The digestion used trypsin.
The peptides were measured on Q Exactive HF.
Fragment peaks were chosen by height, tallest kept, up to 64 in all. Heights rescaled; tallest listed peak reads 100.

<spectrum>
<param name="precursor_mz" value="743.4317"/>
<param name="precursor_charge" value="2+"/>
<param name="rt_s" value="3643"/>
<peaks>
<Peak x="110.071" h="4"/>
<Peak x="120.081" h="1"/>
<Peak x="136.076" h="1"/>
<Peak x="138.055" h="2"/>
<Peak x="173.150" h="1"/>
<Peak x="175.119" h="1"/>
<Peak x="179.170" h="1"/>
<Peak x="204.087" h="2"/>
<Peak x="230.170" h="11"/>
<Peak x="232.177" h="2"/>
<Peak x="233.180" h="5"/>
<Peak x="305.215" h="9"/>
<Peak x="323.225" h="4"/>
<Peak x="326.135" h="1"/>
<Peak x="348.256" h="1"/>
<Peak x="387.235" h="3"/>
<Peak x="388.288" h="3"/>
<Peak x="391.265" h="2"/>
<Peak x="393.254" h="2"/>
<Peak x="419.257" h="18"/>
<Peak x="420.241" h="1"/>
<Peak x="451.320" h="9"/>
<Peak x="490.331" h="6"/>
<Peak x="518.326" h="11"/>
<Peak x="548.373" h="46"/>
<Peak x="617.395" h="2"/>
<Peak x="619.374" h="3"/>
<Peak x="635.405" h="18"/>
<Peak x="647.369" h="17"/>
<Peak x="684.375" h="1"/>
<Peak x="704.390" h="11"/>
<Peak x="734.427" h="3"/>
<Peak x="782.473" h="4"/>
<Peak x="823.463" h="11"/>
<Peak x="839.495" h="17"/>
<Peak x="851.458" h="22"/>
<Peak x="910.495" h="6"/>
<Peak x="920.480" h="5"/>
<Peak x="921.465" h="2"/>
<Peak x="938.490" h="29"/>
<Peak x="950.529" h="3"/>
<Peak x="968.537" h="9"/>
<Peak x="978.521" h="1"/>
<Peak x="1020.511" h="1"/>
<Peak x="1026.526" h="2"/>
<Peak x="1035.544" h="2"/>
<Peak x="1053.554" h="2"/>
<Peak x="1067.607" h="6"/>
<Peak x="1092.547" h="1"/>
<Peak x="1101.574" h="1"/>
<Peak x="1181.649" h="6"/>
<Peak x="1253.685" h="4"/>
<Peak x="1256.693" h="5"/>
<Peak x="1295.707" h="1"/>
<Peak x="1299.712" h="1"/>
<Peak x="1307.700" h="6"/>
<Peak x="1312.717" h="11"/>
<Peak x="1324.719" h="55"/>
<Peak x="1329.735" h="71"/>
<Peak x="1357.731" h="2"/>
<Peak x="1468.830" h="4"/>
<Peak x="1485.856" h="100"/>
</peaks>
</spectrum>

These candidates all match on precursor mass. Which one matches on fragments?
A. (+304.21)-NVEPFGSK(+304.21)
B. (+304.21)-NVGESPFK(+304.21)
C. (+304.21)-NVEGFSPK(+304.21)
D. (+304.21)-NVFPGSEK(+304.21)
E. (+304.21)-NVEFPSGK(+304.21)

It's C: (+304.21)-NVEGFSPK(+304.21).

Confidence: 99%
Fragment assignments:
m/z 1485.856: p
m/z 548.373: y2
m/z 938.490: b6
m/z 851.458: b5
m/z 635.405: y3
m/z 419.257: b1
m/z 839.495: y5
m/z 647.369: b3
m/z 704.390: b4
m/z 518.326: b2
m/z 823.463: a5
m/z 451.320: y1
m/z 968.537: y6
m/z 305.215: intact tag
m/z 490.331: a2
m/z 910.495: a6
m/z 1067.607: y7
m/z 920.480: b6-H2O
m/z 782.473: y4
m/z 619.374: a3
m/z 734.427: p-H2O++
m/z 950.529: y6-H2O
m/z 921.465: b6-NH3
m/z 391.265: a1
m/z 617.395: y3-H2O
m/z 1035.544: b7
m/z 120.081: imm F